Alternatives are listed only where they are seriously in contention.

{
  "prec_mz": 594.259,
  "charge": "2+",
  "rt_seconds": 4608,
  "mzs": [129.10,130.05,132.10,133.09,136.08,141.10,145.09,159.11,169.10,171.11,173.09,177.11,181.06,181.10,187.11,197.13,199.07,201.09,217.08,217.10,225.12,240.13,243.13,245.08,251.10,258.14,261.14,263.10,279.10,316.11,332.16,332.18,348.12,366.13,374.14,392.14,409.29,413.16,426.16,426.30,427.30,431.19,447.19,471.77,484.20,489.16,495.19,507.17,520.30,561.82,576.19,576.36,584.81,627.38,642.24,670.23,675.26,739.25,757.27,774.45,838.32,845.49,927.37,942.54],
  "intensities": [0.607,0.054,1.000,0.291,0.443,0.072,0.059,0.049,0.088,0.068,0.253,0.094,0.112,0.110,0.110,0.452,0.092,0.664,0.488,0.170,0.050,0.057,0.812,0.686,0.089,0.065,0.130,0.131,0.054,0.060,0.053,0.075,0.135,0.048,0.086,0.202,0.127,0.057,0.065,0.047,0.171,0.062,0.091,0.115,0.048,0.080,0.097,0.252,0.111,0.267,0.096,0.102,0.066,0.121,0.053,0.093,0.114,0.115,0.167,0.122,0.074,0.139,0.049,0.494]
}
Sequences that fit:
1. DEFDYSVAEI 99%
Modifications: none | Molecular formula: C53H74N10O21 | Explained intensity: 59% | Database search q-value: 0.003 | Taxon: Homo sapiens | Observed mass: 1186.503 Da
Annotated peaks:
ion	m/z
y1	132.10
y2-H2O	243.13
b2	245.08
internal AE	201.09
a2	217.08
Y immonium	136.08
internal AE-CO	173.09
b4	507.17
b3	392.14
b6	757.27
internal DYS-H2O	348.12
internal FD	263.10
y2	261.14
b6-H2O	739.25
internal SV	187.11
b5	670.23
internal YS	251.10
internal SV-H2O	169.10
b3-H2O	374.14
b4-H2O	489.16
y3	332.18
b7-H2O	838.32
internal VA	171.11
internal SVA	258.14
internal FDY	426.16
internal SVA-H2O	240.13
internal DY	279.10
a5	642.24
internal SV-CO	159.11
b8	927.37
internal DYS	366.13

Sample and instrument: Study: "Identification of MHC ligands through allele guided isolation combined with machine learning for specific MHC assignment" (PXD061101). Origin (species): Homo sapiens. Sample details: strain: LP-1; material: cell line MHC class I immunopeptides; extract: 50% acetonitrile C18 elution. Protease treatment was omitted before the peptides were measured. Note that the data were acquired on Q Exactive with HCD fragmentation.